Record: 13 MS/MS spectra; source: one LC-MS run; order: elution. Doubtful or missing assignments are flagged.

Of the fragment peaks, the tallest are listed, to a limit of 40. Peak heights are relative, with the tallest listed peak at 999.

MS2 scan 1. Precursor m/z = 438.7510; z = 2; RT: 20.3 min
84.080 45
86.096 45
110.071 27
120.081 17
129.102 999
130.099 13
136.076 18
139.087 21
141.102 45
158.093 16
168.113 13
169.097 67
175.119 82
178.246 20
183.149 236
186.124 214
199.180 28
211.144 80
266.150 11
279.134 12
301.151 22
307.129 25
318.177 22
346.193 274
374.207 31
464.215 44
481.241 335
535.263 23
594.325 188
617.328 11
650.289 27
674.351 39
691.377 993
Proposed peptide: GKPIYE(+14.02)R
Estimated probability: 0.90
Formula: C40H65N11O11; Backbone bonds with an ion: 5 of 6; Measured neutral mass: 875.487 Da
Peak identities:
m/z 84.080: Imm-K-NH3
m/z 86.096: Imm-L/I
m/z 136.076: Imm-Y
m/z 158.093: y1-NH3
m/z 168.113: b2-H2O
m/z 169.097: b2-NH3
m/z 175.119: y1
m/z 183.149: internal PI-CO
m/z 186.124: b2
m/z 211.144: internal PI
m/z 266.150: b3-NH3
m/z 279.134: internal YE(+14.02)-CO
m/z 301.151: y2-NH3
m/z 307.129: internal YE(+14.02)
m/z 318.177: y2
m/z 346.193: y5^2+
m/z 374.207: internal PIY
m/z 464.215: y3-NH3
m/z 481.241: y3
m/z 594.325: y4
m/z 674.351: y5-NH3
m/z 691.377: y5

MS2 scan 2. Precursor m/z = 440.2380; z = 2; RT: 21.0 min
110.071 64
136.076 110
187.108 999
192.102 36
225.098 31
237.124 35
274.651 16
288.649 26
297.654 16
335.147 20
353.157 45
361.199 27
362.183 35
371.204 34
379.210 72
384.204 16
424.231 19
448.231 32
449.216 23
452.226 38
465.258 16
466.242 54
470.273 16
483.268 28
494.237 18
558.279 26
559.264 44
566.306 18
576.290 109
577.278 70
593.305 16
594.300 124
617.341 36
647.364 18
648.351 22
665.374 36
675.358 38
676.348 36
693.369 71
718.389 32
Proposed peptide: QLHSQVPA
Estimated probability: 0.95
Formula: C38H62N12O12; Backbone bonds with an ion: 4 of 7; Measured neutral mass: 878.461 Da
Peak identities:
m/z 110.071: Imm-H
m/z 187.108: y2
m/z 225.098: internal HS
m/z 288.649: b5-H2O^2+
m/z 297.654: b5^2+
m/z 335.147: internal HSQ-H2O
m/z 353.157: internal HSQ
m/z 361.199: b3-H2O
m/z 362.183: b3-NH3
m/z 379.210: b3
m/z 448.231: b4-H2O
m/z 449.216: b4-NH3
m/z 452.226: internal HSQV
m/z 466.242: b4
m/z 566.306: a5
m/z 576.290: b5-H2O
m/z 577.278: b5-NH3
m/z 594.300: b5
m/z 665.374: a6
m/z 675.358: b6-H2O
m/z 676.348: b6-NH3
m/z 693.369: b6

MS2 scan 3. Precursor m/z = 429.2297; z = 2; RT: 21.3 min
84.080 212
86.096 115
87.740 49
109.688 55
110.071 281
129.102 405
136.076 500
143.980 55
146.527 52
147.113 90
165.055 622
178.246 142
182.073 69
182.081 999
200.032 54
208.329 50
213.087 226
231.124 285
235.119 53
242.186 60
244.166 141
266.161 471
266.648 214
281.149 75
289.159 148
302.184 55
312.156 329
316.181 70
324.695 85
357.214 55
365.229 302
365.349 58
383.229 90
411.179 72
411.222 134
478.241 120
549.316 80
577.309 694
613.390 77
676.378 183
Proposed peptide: KHPDVVY
Estimated probability: 0.90
Formula: C40H60N10O11; Backbone bonds with an ion: 4 of 6; Measured neutral mass: 856.445 Da
Peak identities:
m/z 84.080: Imm-K-NH3
m/z 110.071: Imm-H
m/z 136.076: Imm-Y
m/z 182.081: y1
m/z 213.087: internal PD
m/z 235.119: internal HP
m/z 266.161: b2
m/z 281.149: y2
m/z 289.159: b5^2+
m/z 312.156: internal PDV
m/z 411.222: internal PDVV
m/z 478.241: b4
m/z 549.316: a5
m/z 577.309: b5
m/z 676.378: b6

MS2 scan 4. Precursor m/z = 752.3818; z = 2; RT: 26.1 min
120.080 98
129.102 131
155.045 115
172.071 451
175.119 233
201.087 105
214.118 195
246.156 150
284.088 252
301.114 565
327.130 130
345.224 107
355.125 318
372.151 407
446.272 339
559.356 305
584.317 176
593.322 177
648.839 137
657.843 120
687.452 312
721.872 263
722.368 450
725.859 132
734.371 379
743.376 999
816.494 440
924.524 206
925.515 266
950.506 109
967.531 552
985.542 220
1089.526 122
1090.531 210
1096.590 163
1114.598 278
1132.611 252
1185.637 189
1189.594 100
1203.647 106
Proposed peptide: GNEAYH(+15.99)EKLTVAR
Estimated probability: 0.75
Measured neutral mass: 1502.749 Da
Peak identities:
m/z 155.045: b2-NH3
m/z 172.071: b2
m/z 175.119: y1
m/z 201.087: internal EA
m/z 246.156: y2
m/z 284.088: b3-NH3
m/z 301.114: b3
m/z 345.224: y3
m/z 355.125: b4-NH3
m/z 372.151: b4
m/z 446.272: y4
m/z 559.356: y5
m/z 593.322: y10-H2O^2+
m/z 657.843: y11-H2O^2+
m/z 687.452: y6
m/z 743.376: parent-H2O^2+
m/z 816.494: y7
m/z 1114.598: y9-H2O
m/z 1132.611: y9
m/z 1185.637: y10-H2O
m/z 1203.647: y10

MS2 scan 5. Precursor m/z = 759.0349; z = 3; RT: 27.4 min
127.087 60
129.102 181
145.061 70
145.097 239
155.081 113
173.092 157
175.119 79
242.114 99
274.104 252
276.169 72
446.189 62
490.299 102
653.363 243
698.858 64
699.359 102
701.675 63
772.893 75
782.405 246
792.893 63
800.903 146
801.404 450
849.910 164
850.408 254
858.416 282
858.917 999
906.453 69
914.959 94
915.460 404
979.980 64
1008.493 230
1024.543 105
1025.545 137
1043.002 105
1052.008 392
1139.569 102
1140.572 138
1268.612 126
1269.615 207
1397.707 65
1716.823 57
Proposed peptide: ATSGEISGYNESNKEYK(+42.01)ISR
Estimated probability: 0.15
Also possible: ATSGEISGYNESNK(+42.01)EYKISR (0.10)
The fragments leave the site open.
Measured neutral mass: 2274.083 Da
Peak identities for the leading candidate:
m/z 145.061: internal SG
m/z 145.097: a2
m/z 155.081: b2-H2O
m/z 173.092: b2
m/z 175.119: y1
m/z 242.114: b3-H2O
m/z 274.104: internal SGE
m/z 446.189: b5
m/z 701.675: y18^3+
m/z 849.910: y14-H2O^2+
m/z 850.408: y14-NH3^2+
m/z 858.917: y14^2+
m/z 906.453: y15-H2O^2+
m/z 915.460: y15^2+
m/z 979.980: y16^2+
m/z 1008.493: y17^2+
m/z 1043.002: y18-H2O^2+
m/z 1052.008: y18^2+
m/z 1716.823: y14

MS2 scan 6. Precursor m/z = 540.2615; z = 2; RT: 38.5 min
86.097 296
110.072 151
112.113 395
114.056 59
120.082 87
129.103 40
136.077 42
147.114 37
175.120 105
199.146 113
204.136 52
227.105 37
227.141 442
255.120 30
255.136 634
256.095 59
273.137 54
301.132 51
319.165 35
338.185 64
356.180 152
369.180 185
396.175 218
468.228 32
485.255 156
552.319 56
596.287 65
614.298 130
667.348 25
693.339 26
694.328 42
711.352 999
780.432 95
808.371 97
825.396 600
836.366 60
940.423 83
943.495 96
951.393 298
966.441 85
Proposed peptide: (+26.02)-IDNPEFYR
Estimated probability: 0.90
Backbone bonds with an ion: 7 of 7; Measured neutral mass: 1078.508 Da
Peak identities:
m/z 86.097: Imm-L/I
m/z 112.113: a1
m/z 120.082: Imm-F
m/z 136.077: Imm-Y
m/z 175.120: y1
m/z 227.105: internal PE
m/z 227.141: a2
m/z 255.136: b2
m/z 338.185: y2
m/z 356.180: y5^2+
m/z 369.180: b3
m/z 468.228: y3-NH3
m/z 485.255: y3
m/z 596.287: y4-H2O
m/z 614.298: y4
m/z 693.339: y5-H2O
m/z 694.328: y5-NH3
m/z 711.352: y5
m/z 808.371: y6-NH3
m/z 825.396: y6
m/z 940.423: y7

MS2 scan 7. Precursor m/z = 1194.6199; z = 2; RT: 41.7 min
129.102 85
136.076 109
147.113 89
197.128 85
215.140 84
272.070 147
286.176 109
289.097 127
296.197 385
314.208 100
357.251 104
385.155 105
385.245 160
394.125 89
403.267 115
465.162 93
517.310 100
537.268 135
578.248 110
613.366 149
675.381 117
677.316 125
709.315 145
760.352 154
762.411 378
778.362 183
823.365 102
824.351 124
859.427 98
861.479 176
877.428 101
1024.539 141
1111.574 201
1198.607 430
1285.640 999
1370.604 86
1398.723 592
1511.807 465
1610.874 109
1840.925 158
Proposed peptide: VTLAYDDVLLSSSYVSGTNK(+57.02)AK
Estimated probability: 0.75
Measured neutral mass: 2387.225 Da
Peak identities:
m/z 129.102: y1-H2O
m/z 136.076: Imm-Y
m/z 147.113: y1
m/z 197.128: internal TL-H2O
m/z 215.140: internal TL
m/z 286.176: internal TLA
m/z 296.197: b3-H2O
m/z 314.208: b3
m/z 357.251: a4
m/z 385.245: b4
m/z 394.125: internal YDD
m/z 403.267: y3
m/z 465.162: internal AYDD
m/z 517.310: y4
m/z 675.381: y6
m/z 760.352: b7-H2O
m/z 762.411: y7
m/z 778.362: b7
m/z 859.427: b8-H2O
m/z 861.479: y8
m/z 877.428: b8
m/z 1024.539: y9
m/z 1111.574: y10
m/z 1198.607: y11
m/z 1285.640: y12
m/z 1398.723: y13
m/z 1511.807: y14
m/z 1610.874: y15
m/z 1840.925: y17

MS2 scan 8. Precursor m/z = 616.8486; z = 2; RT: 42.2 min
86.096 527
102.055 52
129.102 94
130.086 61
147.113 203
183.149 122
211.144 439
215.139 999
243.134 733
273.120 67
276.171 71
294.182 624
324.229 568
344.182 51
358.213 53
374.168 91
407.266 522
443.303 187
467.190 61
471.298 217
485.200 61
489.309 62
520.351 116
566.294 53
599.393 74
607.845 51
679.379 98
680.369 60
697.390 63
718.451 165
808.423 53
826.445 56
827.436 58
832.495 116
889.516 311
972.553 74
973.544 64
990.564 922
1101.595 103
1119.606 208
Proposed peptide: IETGNTPLLFK
Estimated probability: 0.99
Formula: C57H93N13O17; Backbone bonds with an ion: 9 of 10; Measured neutral mass: 1231.683 Da
Peak identities:
m/z 86.096: Imm-L/I
m/z 102.055: Imm-E
m/z 129.102: y1-H2O
m/z 130.086: y1-NH3
m/z 147.113: y1
m/z 183.149: internal PL-CO
m/z 211.144: internal PL
m/z 215.139: a2
m/z 243.134: b2
m/z 273.120: internal TGN
m/z 276.171: y2-H2O
m/z 294.182: y2
m/z 324.229: internal PLL
m/z 344.182: b3
m/z 374.168: internal TGNT
m/z 407.266: y3
m/z 471.298: internal PLLF
m/z 520.351: y4
m/z 607.845: parent-H2O^2+
m/z 718.451: y6
m/z 808.423: b8-H2O
m/z 832.495: y7
m/z 889.516: y8
m/z 972.553: y9-H2O
m/z 973.544: y9-NH3
m/z 990.564: y9
m/z 1101.595: y10-H2O
m/z 1119.606: y10

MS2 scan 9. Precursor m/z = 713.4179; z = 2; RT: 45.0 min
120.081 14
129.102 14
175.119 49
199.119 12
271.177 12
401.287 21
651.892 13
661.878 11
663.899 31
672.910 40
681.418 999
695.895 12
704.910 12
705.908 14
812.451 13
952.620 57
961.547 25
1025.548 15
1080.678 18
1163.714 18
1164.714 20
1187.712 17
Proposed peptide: (+42.01)-RM(+15.99)QPVLLEIIR
Estimated probability: 0.40
Measured neutral mass: 1424.821 Da
Peak identities:
m/z 175.119: y1
m/z 199.119: b1
m/z 271.177: y2-NH3
m/z 401.287: y3
m/z 681.418: parent-CH4SO^2+
m/z 952.620: y8
m/z 961.547: b8-CH4SO
m/z 1025.548: b8
m/z 1080.678: y9
m/z 1163.714: y10-CH4SO
m/z 1164.714: y10-CH4SO isotope
m/z 1187.712: b10-CH4SO

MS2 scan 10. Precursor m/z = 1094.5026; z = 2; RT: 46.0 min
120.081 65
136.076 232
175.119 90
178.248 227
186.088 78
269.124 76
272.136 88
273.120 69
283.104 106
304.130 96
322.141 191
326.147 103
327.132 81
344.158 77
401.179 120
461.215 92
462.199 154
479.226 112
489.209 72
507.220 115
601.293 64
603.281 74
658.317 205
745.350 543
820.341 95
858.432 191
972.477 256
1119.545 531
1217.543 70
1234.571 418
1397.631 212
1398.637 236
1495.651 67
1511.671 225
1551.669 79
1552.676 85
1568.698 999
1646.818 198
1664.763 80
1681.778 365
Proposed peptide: ANTGYIGNYDFNISGSIED(-18.01)R
Estimated probability: 0.85
Formula: C95H138N26O34; Backbone bonds with an ion: 16 of 19; Measured neutral mass: 2186.991 Da
Peak identities:
m/z 120.081: Imm-F
m/z 136.076: Imm-Y
m/z 175.119: y1
m/z 186.088: b2
m/z 269.124: b3-H2O
m/z 272.136: y2
m/z 273.120: internal NTG
m/z 304.130: internal TGY-H2O
m/z 322.141: internal TGY
m/z 326.147: b4-H2O
m/z 327.132: b4-NH3
m/z 344.158: b4
m/z 401.179: y3
m/z 479.226: a5
m/z 489.209: b5-H2O
m/z 507.220: b5
m/z 601.293: y5
m/z 603.281: b6-NH3
m/z 658.317: y6
m/z 745.350: y7
m/z 858.432: y8
m/z 972.477: y9
m/z 1119.545: y10
m/z 1217.543: y11-NH3
m/z 1234.571: y11
m/z 1397.631: y12
m/z 1398.637: y12 isotope
m/z 1511.671: y13
m/z 1551.669: y14-NH3
m/z 1552.676: y14-NH3 isotope
m/z 1568.698: y14
m/z 1664.763: y15-NH3
m/z 1681.778: y15

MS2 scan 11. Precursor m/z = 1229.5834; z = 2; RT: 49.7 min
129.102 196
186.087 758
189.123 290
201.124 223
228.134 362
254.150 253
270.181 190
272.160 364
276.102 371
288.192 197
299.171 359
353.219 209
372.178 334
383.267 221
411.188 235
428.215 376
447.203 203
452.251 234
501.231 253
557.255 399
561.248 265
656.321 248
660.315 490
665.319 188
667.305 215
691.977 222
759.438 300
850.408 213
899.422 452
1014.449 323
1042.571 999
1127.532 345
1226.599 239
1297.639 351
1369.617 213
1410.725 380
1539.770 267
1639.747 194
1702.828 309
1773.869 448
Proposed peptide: ANIEEVGADDM(+15.99)YNPWYNVLVK via the M+2 peak
Estimated probability: 0.50
Also possible: ANIEEVGADDMYNPW(+15.99)YNVLVK via the M+2 peak (0.10)
The fragments leave the site open.
Measured neutral mass: 2457.152 Da (M+2 peak)
Peak identities for the leading candidate:
m/z 129.102: y1-H2O
m/z 186.087: b2
m/z 228.134: internal VGA
m/z 299.171: b3
m/z 372.178: internal IEE
m/z 411.188: b4-NH3
m/z 428.215: b4
m/z 447.203: internal PWY
m/z 557.255: b5
m/z 561.248: internal YNPW
m/z 656.321: b6
m/z 660.315: internal PWYNV
m/z 899.422: b9
m/z 1014.449: b10
m/z 1127.532: y19-NH3^2+

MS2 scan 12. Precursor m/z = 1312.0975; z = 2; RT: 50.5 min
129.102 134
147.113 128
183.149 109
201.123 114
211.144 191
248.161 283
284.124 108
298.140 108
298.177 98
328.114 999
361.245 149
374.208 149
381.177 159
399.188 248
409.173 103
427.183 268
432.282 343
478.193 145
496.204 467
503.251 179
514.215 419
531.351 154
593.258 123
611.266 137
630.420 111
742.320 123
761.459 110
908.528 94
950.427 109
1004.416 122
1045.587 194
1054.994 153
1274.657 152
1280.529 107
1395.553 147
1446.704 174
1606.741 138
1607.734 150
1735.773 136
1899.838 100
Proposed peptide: EVSLNPGESTTIDFEFN(+0.98)NC(+57.02)AYSK
Estimated probability: 0.60
Measured neutral mass: 2622.180 Da
Peak identities:
m/z 129.102: y1-H2O
m/z 147.113: y1
m/z 201.123: a2
m/z 298.140: b3-H2O
m/z 742.320: y6
m/z 1004.416: y8
m/z 1280.529: y10
m/z 1395.553: y11

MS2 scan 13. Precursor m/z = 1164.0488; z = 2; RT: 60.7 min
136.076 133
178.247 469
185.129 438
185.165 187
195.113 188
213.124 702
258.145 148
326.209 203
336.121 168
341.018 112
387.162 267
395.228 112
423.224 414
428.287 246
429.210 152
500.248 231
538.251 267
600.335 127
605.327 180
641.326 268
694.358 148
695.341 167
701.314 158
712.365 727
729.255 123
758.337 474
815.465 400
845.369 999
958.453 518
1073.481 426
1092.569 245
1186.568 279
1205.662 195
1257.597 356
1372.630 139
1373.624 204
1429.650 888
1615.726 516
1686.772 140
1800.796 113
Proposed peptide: (+42.01)-AVLSNNAWGDALDISGYDFEK
Estimated probability: 0.55
Measured neutral mass: 2326.083 Da
Peak identities:
m/z 136.076: Imm-Y
m/z 185.129: a2
m/z 195.113: b2-H2O
m/z 213.124: b2
m/z 258.145: y2-H2O
m/z 326.209: b3
m/z 336.121: internal GYD
m/z 387.162: internal SNNA
m/z 395.228: b4-H2O
m/z 423.224: y3
m/z 429.210: internal LSNN
m/z 538.251: y4
m/z 641.326: b6
m/z 694.358: b7-H2O
m/z 695.341: b7-NH3
m/z 701.314: y5
m/z 712.365: b7
m/z 758.337: y6
m/z 845.369: y7
m/z 958.453: y8
m/z 1073.481: y9
m/z 1186.568: y10
m/z 1257.597: y11
m/z 1372.630: y12
m/z 1373.624: y12 isotope
m/z 1429.650: y13
m/z 1615.726: y14
m/z 1686.772: y15
m/z 1800.796: y16

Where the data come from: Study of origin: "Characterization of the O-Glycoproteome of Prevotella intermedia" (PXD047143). Sample from Prevotella intermedia ATCC 25611 = DSM 20706. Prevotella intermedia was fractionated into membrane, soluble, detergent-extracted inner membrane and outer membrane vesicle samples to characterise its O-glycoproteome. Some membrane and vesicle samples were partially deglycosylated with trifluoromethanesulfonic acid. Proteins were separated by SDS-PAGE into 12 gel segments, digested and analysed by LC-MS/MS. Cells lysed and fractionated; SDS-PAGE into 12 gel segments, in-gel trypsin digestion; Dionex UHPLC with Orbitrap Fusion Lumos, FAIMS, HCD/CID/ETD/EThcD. Recorded for this sample: strain: ATCC 25611. The protease used was trypsin. The instrument in this experiment was Orbitrap Fusion Lumos.